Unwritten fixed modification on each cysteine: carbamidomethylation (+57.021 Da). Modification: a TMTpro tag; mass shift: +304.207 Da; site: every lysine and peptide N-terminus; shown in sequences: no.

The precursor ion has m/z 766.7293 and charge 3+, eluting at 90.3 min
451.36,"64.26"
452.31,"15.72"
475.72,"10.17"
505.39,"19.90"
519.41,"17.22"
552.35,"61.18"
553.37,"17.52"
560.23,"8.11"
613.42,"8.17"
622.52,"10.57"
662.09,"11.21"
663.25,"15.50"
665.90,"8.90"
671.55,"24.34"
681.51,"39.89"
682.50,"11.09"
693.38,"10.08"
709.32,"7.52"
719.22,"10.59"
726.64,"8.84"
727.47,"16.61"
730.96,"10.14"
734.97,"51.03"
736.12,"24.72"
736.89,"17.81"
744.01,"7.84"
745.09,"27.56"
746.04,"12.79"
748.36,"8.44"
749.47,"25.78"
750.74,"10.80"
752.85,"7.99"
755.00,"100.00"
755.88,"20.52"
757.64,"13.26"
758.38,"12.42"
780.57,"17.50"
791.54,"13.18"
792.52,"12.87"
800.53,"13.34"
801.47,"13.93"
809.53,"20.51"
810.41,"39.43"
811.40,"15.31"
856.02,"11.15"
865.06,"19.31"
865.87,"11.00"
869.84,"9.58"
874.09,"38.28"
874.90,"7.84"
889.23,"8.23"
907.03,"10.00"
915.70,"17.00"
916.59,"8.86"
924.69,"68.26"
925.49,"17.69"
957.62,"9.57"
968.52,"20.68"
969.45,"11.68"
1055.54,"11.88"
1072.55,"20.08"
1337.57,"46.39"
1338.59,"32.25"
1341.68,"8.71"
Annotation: 451.36: y1, 452.31: y1 iso1, 505.39: b2, 519.41: b8-H2O++, 552.35: y2, 553.37: y2 iso1, 622.52: y8++, 665.90: y9++, 671.55: b11++, 681.51: y3, 682.50: y3 iso1, 693.38: b4, 745.09: b12++, 780.57: b5, 800.53: b13-H2O++, 809.53: b13++, 810.41: y4, 811.40: y4 iso1, 865.06: b14-H2O++, 874.09: b14++, 924.69: b15++, 957.62: y5, 968.52: b7, 969.45: b7 iso1, 1055.54: b8, 1072.55: y6, 1341.68: b11
ID: TVSTSSTSGNDFEETK, 99%
Formula: C84[13C]14H158N20[15N]4O38; Theoretical neutral mass: 2297.1520 Da; Explained intensity: 50%; Backbone bonds with an ion: 11 of 15; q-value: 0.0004; Protein match: Protein Shroom3 (SHROOM3, Q8TF72); Species: Homo sapiens; Order not fixed by the main ion series: T1-V2, S3-T4, S6-T7, G9-N10

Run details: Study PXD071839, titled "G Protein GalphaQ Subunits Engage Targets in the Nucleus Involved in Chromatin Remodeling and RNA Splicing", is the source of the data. Organism of origin: Homo sapiens. Experimental condition: strain: HEK293A; material: cells; extract: streptavidin pulldown of biotinylated proteins; multiplexed conditions: Galphaq(Q209L)-TurboID, Galphaq(wild type)-TurboID, TurboID-CaaX control. Proteins were subjected to digestion with trypsin. Acquisition: CID on Orbitrap Fusion. Fragment masses are of low resolution, good to about 0.5 m/z.